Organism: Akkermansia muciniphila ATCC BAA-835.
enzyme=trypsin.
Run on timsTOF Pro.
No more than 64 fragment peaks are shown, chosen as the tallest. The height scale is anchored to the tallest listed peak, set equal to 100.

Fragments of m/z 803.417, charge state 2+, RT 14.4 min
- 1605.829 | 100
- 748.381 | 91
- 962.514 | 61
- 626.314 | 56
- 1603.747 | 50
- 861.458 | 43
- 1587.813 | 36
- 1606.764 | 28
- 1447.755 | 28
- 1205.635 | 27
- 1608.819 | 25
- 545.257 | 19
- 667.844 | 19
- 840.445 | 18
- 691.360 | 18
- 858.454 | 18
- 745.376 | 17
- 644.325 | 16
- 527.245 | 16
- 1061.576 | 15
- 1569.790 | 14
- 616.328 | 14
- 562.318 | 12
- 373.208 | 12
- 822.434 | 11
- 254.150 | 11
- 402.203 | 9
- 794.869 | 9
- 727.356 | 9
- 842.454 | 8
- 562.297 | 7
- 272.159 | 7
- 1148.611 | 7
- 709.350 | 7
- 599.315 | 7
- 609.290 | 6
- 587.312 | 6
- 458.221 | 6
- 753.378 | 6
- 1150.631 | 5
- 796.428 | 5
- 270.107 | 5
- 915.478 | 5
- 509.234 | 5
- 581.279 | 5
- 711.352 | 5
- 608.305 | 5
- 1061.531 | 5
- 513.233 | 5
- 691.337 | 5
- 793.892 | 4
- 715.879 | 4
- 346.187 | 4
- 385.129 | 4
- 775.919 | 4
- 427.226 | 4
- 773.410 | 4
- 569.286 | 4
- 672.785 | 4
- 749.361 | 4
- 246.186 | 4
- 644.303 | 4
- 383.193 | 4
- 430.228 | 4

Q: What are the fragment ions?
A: {"y5": 562.318, "y6": 691.360, "y7": 748.381, "y8": 861.458, "y9": 962.514, "y10": 1061.576, "y11": 1148.611, "y12": 1205.635, "y13^2": 667.844, "y14": 1447.755, "b3": 272.159, "b5": 458.221, "b6": 545.257, "b7": 644.325, "b8": 745.376, "b9": 858.454, "b10": 915.478, "y14-NH3^2": 715.879, "b3-H2O": 254.150, "b4-H2O": 383.193, "b6-H2O": 527.245, "b7-H2O": 626.314, "b8-H2O": 727.356, "b9-H2O": 840.445, "a5": 430.228, "a7": 616.328, "p": 1605.829}

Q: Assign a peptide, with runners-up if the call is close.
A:
- GTIEGSVTLGENTTVK (confidence 99%)

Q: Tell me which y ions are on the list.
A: y5, y6, y7, y8, y9, y10, y11, y12, y13 and y14.

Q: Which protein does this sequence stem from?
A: Outer membrane autotransporter barrel domain protein (Amuc_0687, B2UPY9), residues 335 to 350.

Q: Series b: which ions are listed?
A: b3, b5, b6, b7, b8, b9 and b10.